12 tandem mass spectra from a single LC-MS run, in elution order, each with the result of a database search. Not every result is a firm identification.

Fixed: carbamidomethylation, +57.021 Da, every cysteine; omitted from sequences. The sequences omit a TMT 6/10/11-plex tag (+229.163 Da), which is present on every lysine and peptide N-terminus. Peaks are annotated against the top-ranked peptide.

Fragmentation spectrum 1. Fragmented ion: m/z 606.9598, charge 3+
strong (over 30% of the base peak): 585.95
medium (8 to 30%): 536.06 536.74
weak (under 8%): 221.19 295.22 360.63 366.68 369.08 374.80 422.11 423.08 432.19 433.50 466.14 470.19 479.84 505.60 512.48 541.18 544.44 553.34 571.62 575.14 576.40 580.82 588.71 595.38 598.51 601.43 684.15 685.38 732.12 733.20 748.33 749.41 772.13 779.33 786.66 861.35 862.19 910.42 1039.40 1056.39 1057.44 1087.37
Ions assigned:
y3 +PCR	432.19
y4 +Y	595.38
y6 +EH	861.35
y8²⁺ +PL	536.74
b4	748.33
b4²⁺	374.80
b6²⁺ +PL	479.84
b7²⁺ +E	544.44
b9-H2O²⁺	685.38
b4 M+1	749.41
y6 M+1	862.19
Candidate sequences:
1. M[Oxidation]YAHPLEHYPCR (almost certain, 99%)
Elemental formula: C78[13C]4H120N21[15N]O21S2; Intensity explained: 22%; Protein: urocanate hydratase (PAPYR_5116, A0ABQ8UQS3); Organism: Paratrimastix pyriformis; Measured neutral mass: 1817.858 Da; Stretches of unproven order: M1-H4, P5-L6, P10-R12

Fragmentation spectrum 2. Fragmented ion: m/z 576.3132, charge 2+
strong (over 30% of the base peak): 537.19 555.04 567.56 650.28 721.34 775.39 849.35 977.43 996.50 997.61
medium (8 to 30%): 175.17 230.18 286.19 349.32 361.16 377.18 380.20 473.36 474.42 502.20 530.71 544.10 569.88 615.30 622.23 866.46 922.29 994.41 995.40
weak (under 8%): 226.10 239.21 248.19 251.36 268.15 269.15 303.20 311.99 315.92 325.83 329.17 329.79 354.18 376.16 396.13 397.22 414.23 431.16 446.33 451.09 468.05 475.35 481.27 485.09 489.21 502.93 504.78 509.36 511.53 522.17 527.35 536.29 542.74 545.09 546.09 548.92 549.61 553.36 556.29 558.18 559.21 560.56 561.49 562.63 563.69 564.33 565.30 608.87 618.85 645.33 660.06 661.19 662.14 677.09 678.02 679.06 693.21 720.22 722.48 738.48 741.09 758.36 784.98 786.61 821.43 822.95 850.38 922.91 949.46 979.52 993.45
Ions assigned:
y1 +R	175.17
y2 +Q	303.20
y3 +Q	431.16
y4 +A	502.20
y5 +L	615.30
y6 +C	775.39
b1 +F	377.18
b2 +C	537.19
b3 +L	650.28
b4 +A	721.34
b5 +Q	849.35
b6 +Q	977.43
a1	349.32
a3	622.23
prec-H2O²⁺	567.56
b4 M+1	722.48
b5 M+1	850.38
Candidate sequences:
1. FCLAQQR (almost certain, 99%)
Elemental formula: C47[13C]4H83N14[15N]O13S; Intensity explained: 43%; Protein: Auxin transport protein BIG (PAPYR_8637, A0ABQ8UET3); Organism: Paratrimastix pyriformis; Measured neutral mass: 1150.612 Da; Stretches of unproven order: none

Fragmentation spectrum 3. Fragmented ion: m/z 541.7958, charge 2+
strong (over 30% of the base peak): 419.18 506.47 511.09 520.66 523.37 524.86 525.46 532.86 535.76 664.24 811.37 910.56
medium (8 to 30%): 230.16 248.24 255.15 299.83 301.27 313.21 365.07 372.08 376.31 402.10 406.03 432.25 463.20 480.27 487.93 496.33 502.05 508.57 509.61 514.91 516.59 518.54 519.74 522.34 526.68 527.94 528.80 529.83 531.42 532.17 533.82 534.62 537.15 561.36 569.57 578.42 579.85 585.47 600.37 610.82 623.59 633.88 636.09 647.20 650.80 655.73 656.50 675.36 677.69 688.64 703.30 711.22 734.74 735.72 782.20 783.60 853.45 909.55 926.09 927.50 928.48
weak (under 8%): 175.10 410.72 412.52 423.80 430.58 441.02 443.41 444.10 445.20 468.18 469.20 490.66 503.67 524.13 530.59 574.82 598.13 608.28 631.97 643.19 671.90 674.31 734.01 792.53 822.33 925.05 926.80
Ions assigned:
y1 +R	175.10
y3 +FP	419.18
y5 +YE	711.22
y6 +A	782.20
b1 +A	301.27
b2 +A	372.08
b4 +YE	664.24
b5 +F	811.37
y2-NH3	255.15
prec-H2O²⁺	532.86
Candidate sequences:
1. AAYEFPR (almost certain, 98%)
Elemental formula: C48[13C]4H76N11[15N]O13; Intensity explained: 22%; Protein: F-box domain-containing protein (PAPYR_7012, A0ABQ8UJS4); Organism: Paratrimastix pyriformis; Measured neutral mass: 1081.577 Da; Stretches of unproven order: Y3-E4

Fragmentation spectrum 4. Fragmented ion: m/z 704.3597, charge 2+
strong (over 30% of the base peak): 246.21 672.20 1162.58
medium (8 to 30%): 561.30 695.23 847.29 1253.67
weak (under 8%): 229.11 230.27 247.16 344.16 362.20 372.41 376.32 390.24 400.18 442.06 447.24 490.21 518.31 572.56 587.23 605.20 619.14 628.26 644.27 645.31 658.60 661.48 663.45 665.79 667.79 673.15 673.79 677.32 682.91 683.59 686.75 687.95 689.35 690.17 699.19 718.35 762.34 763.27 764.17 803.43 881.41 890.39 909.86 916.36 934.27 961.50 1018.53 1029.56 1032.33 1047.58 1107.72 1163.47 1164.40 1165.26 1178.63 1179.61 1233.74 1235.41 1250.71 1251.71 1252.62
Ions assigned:
y2 +AR	246.21
y5 +SLD	561.30
y8 +SLE	890.39
y10 +GA	1018.53
b1 +C	390.24
b3 +GA	518.31
b4 +S	605.20
b5 +L	718.35
b6 +E	847.29
b8 +SL	1047.58
b9 +D	1162.58
b10 +A	1233.74
y2-NH3	229.11
a1	362.20
prec-H2O²⁺	695.23
b9 M+1	1163.47
Candidate sequences:
1. CGASLESLDAR (almost certain, 99%)
Elemental formula: C54[13C]4H99N16[15N]O21S; Intensity explained: 56%; Protein: Leucine-rich repeat and WD repeat-containing protein 1 (PAPYR_3887, A0ABQ8UNY5); Organism: Paratrimastix pyriformis; Measured neutral mass: 1406.705 Da; Stretches of unproven order: G2-A3, S7-L8

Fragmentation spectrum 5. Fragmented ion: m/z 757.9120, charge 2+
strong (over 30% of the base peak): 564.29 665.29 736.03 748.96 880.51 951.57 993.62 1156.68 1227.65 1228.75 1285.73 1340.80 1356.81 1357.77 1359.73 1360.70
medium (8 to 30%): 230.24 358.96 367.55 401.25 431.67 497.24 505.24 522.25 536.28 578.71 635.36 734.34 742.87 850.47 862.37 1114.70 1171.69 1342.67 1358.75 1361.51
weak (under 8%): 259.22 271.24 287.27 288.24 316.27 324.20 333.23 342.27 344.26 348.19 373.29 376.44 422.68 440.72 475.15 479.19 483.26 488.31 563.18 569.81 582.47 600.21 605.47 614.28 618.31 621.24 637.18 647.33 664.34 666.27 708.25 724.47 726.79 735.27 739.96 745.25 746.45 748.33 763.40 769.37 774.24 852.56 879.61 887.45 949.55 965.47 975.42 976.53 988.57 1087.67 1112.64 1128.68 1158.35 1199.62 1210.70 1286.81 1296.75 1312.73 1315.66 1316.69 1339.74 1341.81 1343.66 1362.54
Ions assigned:
y3 +AIR	358.96
y4 +Y	522.25
y5 +I	635.36
y6 +Q	763.40
y7 +S	850.47
y8 +T	951.57
y9 +Y	1114.70
y10 +G	1171.69
b1 +G	287.27
b2 +G	344.26
b3 +G	401.25
b4 +Y	564.29
b5 +T	665.29
b7 +SQ	880.51
b8 +I	993.62
b9 +Y	1156.68
b10 +A	1227.65
b11 +I	1340.80
y2-NH3	271.24
y3-NH3	342.27
y4-NH3	505.24
y5-NH3	618.31
y6-NH3	746.45
b5-H2O	647.33
b6-H2O	734.34
b7-H2O	862.37
b8-H2O	975.42
a1	259.22
a2	316.27
a3	373.29
a4	536.28
a10	1199.62
a11	1312.73
prec-H2O²⁺	748.96
b5 M+1	666.27
b6-H2O M+1	735.27
b11 M+1	1341.81
Candidate sequences:
1. GGGYTSQIYAIR (almost certain, 99%)
Elemental formula: C65[13C]4H108N17[15N]O20; Intensity explained: 51%; Protein: 40S ribosomal protein S16-1 (PAPYR_5594, A0ABQ8UHB8); Organism: Paratrimastix pyriformis; Measured neutral mass: 1513.809 Da; Stretches of unproven order: none

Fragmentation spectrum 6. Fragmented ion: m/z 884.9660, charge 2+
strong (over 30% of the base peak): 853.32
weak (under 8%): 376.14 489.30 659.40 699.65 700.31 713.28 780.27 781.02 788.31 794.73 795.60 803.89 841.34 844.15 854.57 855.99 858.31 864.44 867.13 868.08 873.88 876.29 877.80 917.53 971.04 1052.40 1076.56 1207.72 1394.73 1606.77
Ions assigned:
y1 +K	376.14
y2 +L	489.30
y4 +GL	659.40
Candidate sequences:
1. M[Oxidation]GEMSAEEGLLK (about even, 60%)
2. MGEM[Oxidation]SAEEGLLK (less likely, 30%)
The doubt is over which residue is modified.
Protein: Narbonolide/10-deoxymethynolide synthase PikA1 (PAPYR_8948, A0ABQ8U9J5); Organism: Paratrimastix pyriformis; Measured neutral mass: 1767.917 Da

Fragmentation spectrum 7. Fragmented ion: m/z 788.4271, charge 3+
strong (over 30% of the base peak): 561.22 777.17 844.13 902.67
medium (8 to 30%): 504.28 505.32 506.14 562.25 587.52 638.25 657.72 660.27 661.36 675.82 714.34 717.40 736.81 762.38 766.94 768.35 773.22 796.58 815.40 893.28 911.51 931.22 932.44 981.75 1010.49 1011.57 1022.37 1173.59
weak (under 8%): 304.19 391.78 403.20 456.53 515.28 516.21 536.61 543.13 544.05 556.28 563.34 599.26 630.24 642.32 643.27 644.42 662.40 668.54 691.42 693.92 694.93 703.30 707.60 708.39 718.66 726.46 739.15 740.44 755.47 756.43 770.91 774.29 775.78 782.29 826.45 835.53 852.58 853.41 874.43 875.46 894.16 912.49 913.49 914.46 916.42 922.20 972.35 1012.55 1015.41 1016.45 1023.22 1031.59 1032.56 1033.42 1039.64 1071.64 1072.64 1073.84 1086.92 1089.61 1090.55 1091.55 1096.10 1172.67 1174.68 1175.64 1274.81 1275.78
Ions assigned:
y2 +ER	304.19
y3 +V	403.20
y4 +T	504.28
y5 +G	561.22
y6 +V	660.27
y8 +TL	874.43
y10 +TG	1032.56
y11 +G	1089.61
b3 +IGD	515.28
b7	911.51
b8 +V	1010.49
b9 +Y	1173.59
b10²⁺ +T	638.25
y6-H2O	642.32
y9-NH3	914.46
b13-H2O²⁺ or b13-NH3²⁺	736.81
b3 M+1	516.21
b7 M+1	912.49
b9 M+1	1174.68
Candidate sequences:
1. IGDGPIEVYTGTGTLVGTVER (almost certain, 99%)
Elemental formula: C101[13C]4H172N25[15N]O35; Intensity explained: 21%; Protein: Uncharacterized protein (PAPYR_3225, A0ABQ8UN28); Organism: Paratrimastix pyriformis; Measured neutral mass: 2362.259 Da; Stretches of unproven order: I1-D3, G4-E7, T12-G13, T14-L15, E20-R21

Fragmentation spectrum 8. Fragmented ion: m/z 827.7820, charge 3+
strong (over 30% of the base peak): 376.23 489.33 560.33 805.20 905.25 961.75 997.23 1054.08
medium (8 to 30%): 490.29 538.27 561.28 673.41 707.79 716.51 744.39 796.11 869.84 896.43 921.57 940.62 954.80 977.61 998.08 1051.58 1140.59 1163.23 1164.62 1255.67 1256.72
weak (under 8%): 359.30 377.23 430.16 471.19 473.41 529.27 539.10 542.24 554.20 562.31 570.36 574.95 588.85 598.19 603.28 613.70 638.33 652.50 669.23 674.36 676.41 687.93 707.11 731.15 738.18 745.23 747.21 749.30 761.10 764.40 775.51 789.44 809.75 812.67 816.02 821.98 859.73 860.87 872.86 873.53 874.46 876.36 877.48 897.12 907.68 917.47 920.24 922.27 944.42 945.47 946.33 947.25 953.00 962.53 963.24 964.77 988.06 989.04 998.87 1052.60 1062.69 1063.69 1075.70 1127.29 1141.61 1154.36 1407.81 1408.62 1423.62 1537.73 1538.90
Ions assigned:
y1 +K	376.23
y2 +L	489.33
y3 +A	560.33
y4 +I	673.41
y5 +A	744.39
y6 +E	873.53
b6	876.36
b7 +T	977.61
b8 +Y	1140.59
b9 +D	1255.67
b11 +PA	1423.62
b12 +N	1537.73
b13²⁺ +A	805.20
b14²⁺ +E	869.84
b15²⁺ +A	905.25
b16²⁺ +I	961.75
b17²⁺ +A	997.23
b13-H2O²⁺	796.11
y1 M+1	377.23
y3 M+1	561.28
y4 M+1	674.36
y5 M+1	745.23
b6 M+1	877.48
b8 M+1	1141.61
Candidate sequences:
1. LFEEGATYDPANAEAIALK (almost certain, 99%)
Elemental formula: C107[13C]8H179N23[15N]2O35; Intensity explained: 53%; Protein: Notchless protein (PAPYR_284, A0ABQ8UX47); Organism: Paratrimastix pyriformis; Measured neutral mass: 2480.324 Da; Stretches of unproven order: L1-A6, P10-A11

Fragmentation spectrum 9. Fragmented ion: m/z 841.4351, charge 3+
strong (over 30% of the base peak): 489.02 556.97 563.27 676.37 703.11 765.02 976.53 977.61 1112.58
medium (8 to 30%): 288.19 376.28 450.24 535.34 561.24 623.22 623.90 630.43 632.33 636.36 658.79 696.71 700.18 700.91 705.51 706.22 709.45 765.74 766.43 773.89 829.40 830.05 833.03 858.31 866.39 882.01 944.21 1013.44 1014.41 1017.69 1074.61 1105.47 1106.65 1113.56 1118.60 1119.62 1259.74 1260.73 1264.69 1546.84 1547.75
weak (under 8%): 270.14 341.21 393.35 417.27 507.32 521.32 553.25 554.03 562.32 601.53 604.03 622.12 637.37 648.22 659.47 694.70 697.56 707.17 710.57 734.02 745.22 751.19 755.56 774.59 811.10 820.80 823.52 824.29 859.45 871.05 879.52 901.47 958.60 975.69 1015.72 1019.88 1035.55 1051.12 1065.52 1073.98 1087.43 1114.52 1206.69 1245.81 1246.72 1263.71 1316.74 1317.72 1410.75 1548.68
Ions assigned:
y1 +K	376.28
y3 +FL	636.36
y6 +PNE	976.53
y6²⁺	489.02
y7 +E	1105.47
y8 +T	1206.69
y8²⁺	604.03
y9 +G	1263.71
y9²⁺	632.33
y10 +F	1410.75
y10²⁺	706.22
y11²⁺ +V	755.56
y12²⁺ +F	829.40
b1 +Y	393.35
b2 +G	450.24
b3 +A	521.32
b6 +TED	866.39
b7 +F	1013.44
b8 +V	1112.58
b8²⁺	556.97
b9 +F	1259.74
b9²⁺	630.43
b10 +G	1316.74
b10²⁺	658.79
b11²⁺ +T	709.45
b12 +E	1546.84
b12²⁺	773.89
b15²⁺ +PNE	944.21
b16²⁺ +F	1017.69
b17²⁺ +L	1073.98
y6-H2O	958.60
b12-H2O²⁺	765.02
y3 M+1	637.37
y6 M+1	977.61
y7 M+1	1106.65
b8 M+1	1113.56
b9 M+1	1260.73
b10 M+1	1317.72
b12 M+1	1547.75
Candidate sequences:
1. YGATEDFVFGTEPNEFLK (almost certain, 99%)
Elemental formula: C112[13C]8H174N22[15N]2O35; Intensity explained: 59%; Protein: Class I SAM-dependent methyltransferase (PAPYR_2454, A0ABQ8UQA6); Organism: Paratrimastix pyriformis; Measured neutral mass: 2521.283 Da; Stretches of unproven order: T4-D6, P13-E15

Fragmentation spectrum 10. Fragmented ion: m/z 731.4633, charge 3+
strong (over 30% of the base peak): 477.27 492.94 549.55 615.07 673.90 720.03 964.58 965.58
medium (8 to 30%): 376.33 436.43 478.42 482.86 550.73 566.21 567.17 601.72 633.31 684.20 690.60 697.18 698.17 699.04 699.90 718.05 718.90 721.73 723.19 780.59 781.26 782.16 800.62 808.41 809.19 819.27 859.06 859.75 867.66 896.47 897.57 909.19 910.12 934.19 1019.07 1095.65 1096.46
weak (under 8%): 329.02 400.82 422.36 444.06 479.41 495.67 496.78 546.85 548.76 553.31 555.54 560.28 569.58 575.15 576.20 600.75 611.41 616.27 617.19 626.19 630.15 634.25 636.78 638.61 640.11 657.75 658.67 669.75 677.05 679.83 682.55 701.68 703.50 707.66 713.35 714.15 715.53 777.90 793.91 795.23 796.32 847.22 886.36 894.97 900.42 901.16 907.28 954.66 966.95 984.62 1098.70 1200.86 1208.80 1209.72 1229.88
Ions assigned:
y10	964.58
y10²⁺	482.86
y11 +M	1095.65
y12 +L	1208.80
y14²⁺ +AL	697.18
b3 +KVN	800.62
b4²⁺ +A	436.43
b5 +L	984.62
b5²⁺	492.94
b6²⁺ +L	549.55
b7²⁺ +M	615.07
b9²⁺ +PA	699.04
y10 M+1	965.58
y12 M+1	1209.72
Candidate sequences:
1. KVNALLMPAVAALLGPR (almost certain, 99%)
Elemental formula: C95[13C]8H180N24[15N]2O23S; Intensity explained: 37%; Protein: glutamine--tRNA ligase (PAPYR_2615, A0ABQ8URK0); Organism: Paratrimastix pyriformis; Measured neutral mass: 2191.368 Da; Stretches of unproven order: K1-N3, P8-A9, V10-R17

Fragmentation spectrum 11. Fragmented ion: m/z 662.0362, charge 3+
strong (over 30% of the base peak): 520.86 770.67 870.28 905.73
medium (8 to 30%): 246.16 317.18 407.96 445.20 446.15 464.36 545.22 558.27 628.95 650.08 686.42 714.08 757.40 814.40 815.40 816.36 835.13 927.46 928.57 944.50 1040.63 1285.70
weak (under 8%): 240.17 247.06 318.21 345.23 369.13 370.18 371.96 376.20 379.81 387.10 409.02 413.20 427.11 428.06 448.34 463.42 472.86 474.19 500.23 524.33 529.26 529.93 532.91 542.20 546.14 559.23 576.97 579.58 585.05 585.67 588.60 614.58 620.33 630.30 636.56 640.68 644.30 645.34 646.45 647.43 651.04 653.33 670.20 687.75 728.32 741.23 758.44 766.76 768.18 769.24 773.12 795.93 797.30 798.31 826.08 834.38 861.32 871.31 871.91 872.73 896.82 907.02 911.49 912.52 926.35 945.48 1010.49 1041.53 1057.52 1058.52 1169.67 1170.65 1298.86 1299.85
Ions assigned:
y2 +AR	246.16
y3 +A	317.18
y4 +Q	445.20
y5 +L	558.27
y6 +Q	686.42
y7 +E	815.40
y8 +E	944.50
y8²⁺	472.86
y9 +L	1057.52
y9²⁺	529.26
b3 +DEA	545.22
b5 +LV	757.40
b6 +G	814.40
b7 +L	927.46
b8 +L	1040.63
b8²⁺	520.86
b9 +E	1169.67
b10²⁺ +E	650.08
b11²⁺ +Q	714.08
b12²⁺ +L	770.67
b13²⁺ +Q	834.38
b14²⁺ +A	870.28
b15²⁺ +A	905.73
a4	630.30
b6²⁺ or y7²⁺	407.96
b7²⁺ or y8-NH3²⁺	464.36
b3 M+1	546.14
y5 M+1	559.23
b5 M+1	758.44
y7 M+1	816.36
b7 M+1	928.57
y8 M+1	945.48
b8 M+1	1041.53
Candidate sequences:
1. DEALVGLLEEQLQAAR (almost certain, 99%)
Elemental formula: C83[13C]4H147N22[15N]O29; Intensity explained: 73%; Protein: C3H1-type domain-containing protein (PAPYR_428, A0ABQ8UVP3); Organism: Paratrimastix pyriformis; Measured neutral mass: 1983.087 Da; Stretches of unproven order: D1-A3, L4-V5

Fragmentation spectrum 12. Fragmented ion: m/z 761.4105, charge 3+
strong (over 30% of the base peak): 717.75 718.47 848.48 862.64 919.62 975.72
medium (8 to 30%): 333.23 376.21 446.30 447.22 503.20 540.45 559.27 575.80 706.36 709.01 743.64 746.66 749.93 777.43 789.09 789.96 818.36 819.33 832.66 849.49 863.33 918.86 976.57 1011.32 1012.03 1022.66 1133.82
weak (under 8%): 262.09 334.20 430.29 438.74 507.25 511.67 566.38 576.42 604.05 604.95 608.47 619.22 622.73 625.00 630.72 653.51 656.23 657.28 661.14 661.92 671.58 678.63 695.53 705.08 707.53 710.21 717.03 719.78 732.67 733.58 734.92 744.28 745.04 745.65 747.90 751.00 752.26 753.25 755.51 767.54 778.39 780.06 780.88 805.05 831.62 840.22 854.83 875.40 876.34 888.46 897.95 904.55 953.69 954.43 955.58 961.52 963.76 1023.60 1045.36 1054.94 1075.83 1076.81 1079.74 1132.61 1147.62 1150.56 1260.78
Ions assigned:
y2 +SR	262.09
y3 +A	333.23
y4 +L	446.30
y5 +L	559.27
y6 +F	706.36
y7 +A	777.43
y8 +A	848.48
y9 +L	961.52
y13	1260.78
b2 +TV	430.29
b5 +CEV	818.36
b6 +G	875.40
b7 +F	1022.66
b8²⁺ +G	540.45
b9 +A	1150.56
b9²⁺	575.80
b12²⁺ +GNL	717.75
b14²⁺ +AA	789.09
b15²⁺ +F	862.64
b16²⁺ +L	918.86
b17²⁺ +L	975.72
b18²⁺ +A	1011.32
b12-H2O²⁺	709.01
y4 M+1	447.22
y6 M+1	707.53
y7 M+1	778.39
b7 M+1	1023.60
Candidate sequences:
1. TVCEVGFGAGNLAAFLLASR (almost certain, 99%)
Elemental formula: C99[13C]4H165N26[15N]O29S; Intensity explained: 44%; Protein: Class I SAM-dependent methyltransferase (PAPYR_8574, A0ABQ8UD19); Organism: Paratrimastix pyriformis; Measured neutral mass: 2281.210 Da; Stretches of unproven order: T1-V2, C3-V5, G10-N11, S19-R20

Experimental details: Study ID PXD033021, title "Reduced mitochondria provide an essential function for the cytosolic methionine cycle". The sample originates from Paratrimastix pyriformis. Sample details: material: cells; tmt channels: differential centrifugation subcellular fractions (LOPIT). Proteins were subjected to digestion with trypsin. The fragmentation method was CID, and the measurements were made on Orbitrap Fusion. Fragment m/z values are accurate only to about 0.5.